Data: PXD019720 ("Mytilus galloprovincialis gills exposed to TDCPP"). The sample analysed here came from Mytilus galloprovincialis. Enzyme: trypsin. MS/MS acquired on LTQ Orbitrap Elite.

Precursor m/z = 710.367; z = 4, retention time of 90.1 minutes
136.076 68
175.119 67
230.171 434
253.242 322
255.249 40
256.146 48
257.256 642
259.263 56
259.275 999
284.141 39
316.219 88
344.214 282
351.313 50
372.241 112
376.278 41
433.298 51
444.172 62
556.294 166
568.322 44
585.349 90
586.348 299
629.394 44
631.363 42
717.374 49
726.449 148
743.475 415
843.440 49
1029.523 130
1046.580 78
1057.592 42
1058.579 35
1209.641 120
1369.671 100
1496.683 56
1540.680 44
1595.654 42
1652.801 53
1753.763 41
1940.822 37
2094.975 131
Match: [+229.1629]-NPDGSK[+229.1629]EPWC[+57.0215]YTSDPNK[+229.1629]R
ID confidence: 99%
PTMs: a TMT 6/10/11-plex tag on the N-terminus, a TMT 6/10/11-plex tag on K6, carbamidomethylation on C10 and a TMT 6/10/11-plex tag on K17
Molecular formula: C115[13C]12H195N30[15N]3O38S
Explained intensity: 42%
Bond coverage: 9 of 17
Observed mass: 2837.439 Da
Stretches of unproven order: P2-D3, G4-K6, P8-W9, T12-D14, P15-K17
Labelled peaks: 136.076 is Y immonium | 175.119 is y1 | 230.171 is cleaved tag | 316.219 is a1 | 344.214 is b1 | 372.241 is y4++ | 444.172 is internal PWC[+57.0215] | 556.294 is b3 | 629.394 is y3-NH3 | 631.363 is internal GSK[+229.1629]E | 726.449 is y4-NH3 | 743.475 is y4 | 843.440 is internal PDGSK[+229.1629]E | 1046.580 is y7 | 1057.592 is b6 | 1209.641 is y8 | 1369.671 is y9 | 1652.801 is y11